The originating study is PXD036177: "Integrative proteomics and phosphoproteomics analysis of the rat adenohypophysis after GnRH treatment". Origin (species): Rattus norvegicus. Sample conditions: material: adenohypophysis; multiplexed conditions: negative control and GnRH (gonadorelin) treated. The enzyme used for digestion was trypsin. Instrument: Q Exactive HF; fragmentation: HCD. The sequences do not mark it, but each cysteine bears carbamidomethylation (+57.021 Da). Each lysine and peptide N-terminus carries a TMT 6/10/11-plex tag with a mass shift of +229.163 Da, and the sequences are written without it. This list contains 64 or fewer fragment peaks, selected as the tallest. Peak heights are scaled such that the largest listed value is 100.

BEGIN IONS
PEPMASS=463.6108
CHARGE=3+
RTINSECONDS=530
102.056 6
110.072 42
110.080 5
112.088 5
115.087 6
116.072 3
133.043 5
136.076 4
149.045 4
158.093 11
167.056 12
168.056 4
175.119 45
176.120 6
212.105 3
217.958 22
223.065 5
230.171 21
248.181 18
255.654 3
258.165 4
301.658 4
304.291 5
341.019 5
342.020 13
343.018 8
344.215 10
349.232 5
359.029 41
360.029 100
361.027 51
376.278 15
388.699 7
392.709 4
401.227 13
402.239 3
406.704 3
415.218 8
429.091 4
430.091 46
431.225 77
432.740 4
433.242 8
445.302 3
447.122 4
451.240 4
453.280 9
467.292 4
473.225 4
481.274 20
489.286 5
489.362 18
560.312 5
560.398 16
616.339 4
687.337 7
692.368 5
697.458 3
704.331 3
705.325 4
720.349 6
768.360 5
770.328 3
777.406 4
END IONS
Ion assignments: 376.278 = y1; 489.362 = y2; 560.398 = y3; 697.458 = y4; 349.232 = y4++; 344.215 = b1; 481.274 = b2; 692.368 = b4; 415.218 = b5++; 560.312 = b3-H2O; 406.704 = b5-NH3++; 453.280 = a2; 110.072 = Imm-H; 230.171 = intact tag
Leading candidate: NHPNHALK
Conf.: 0.99
PTMs: only the fixed ones; Theoretical neutral mass: 1387.8090 Da; Protein match: Gap junction protein (Gjb6, A6KHB2); Protein's organism: Rattus norvegicus; Observed mass: 1387.811 Da